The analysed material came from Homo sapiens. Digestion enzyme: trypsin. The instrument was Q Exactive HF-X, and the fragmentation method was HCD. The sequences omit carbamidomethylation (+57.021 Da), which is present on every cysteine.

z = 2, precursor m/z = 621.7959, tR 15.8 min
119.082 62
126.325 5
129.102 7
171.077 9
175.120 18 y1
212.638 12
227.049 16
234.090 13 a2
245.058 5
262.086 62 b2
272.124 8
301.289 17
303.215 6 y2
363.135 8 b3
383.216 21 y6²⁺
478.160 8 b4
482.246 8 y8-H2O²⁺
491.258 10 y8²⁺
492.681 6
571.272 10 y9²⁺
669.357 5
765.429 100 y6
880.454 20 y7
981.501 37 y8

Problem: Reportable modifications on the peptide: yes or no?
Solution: No, none.

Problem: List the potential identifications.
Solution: TCTDPTTYKR, firm

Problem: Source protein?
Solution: Aggrecan core protein (ACAN, P16112), residues 2502 to 2511.

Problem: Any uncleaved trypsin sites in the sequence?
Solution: Missed sites: 1, after K9.